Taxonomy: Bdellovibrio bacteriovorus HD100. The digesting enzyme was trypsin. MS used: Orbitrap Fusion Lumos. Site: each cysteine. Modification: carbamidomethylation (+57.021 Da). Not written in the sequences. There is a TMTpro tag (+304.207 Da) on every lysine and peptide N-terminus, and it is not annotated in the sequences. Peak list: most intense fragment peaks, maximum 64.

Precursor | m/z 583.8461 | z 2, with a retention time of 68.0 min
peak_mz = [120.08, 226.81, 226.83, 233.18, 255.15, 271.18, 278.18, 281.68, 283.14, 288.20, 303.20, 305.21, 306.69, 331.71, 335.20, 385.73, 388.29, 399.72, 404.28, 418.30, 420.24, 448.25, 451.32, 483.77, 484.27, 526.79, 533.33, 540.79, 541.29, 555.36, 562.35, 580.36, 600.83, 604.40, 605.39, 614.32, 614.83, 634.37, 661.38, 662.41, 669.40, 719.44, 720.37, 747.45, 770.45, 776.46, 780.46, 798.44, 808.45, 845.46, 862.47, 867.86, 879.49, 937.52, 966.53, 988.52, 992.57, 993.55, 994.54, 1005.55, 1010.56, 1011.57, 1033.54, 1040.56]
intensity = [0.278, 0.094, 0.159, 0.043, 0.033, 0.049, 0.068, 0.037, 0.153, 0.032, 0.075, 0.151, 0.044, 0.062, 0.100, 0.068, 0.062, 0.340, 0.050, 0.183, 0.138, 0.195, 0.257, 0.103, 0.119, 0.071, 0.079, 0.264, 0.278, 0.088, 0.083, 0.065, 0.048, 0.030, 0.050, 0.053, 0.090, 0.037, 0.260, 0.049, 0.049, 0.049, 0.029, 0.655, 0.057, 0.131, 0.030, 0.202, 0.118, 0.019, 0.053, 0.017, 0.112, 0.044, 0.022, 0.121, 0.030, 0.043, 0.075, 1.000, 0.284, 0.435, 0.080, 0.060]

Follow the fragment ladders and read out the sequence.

From precursor m/z 583.8461 and charge 2+, the neutral mass comes to 1165.678 Da.

The y series is read from the C-terminus and starts from water plus a proton (19.018):
y2 288.20: +269.18 = maybe L/I + R; order not shown
y? 634.37: +346.17 = a stretch of undetermined residues
y? 747.45: +113.08 = L/I
Last y -> MH+ (whole peptide): 419.23 = D with the terminal +304.21

b ions, from the N-terminus, starting at a proton (1.007):
b1 420.24: +419.23 = D with the terminal +304.21
b2 533.33: +113.09 = L/I
b3 661.38: +128.05 = Q
b4 808.45: +147.07 = F
b5 879.49: +71.04 = A
b6 992.57: +113.08 = L/I
Subtract the last b ion from the whole peptide (MH+, less water): 156.10 = R

Matched peptide: DLQFALR. Calculated mass: 1165.678 Da. The mass differences alone cannot distinguish L from I.

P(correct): 98%
Peak assignments: [(120.08, "F immonium"), (271.18, "y2-17"), (288.20, "y2"), (305.21, "intact tag"), (420.24, "b1"), (533.33, "b2"), (634.37, "y5"), (661.38, "b3"), (747.45, "y6"), (780.46, "a4"), (808.45, "b4"), (862.47, "b5-17"), (879.49, "b5"), (992.57, "b6")]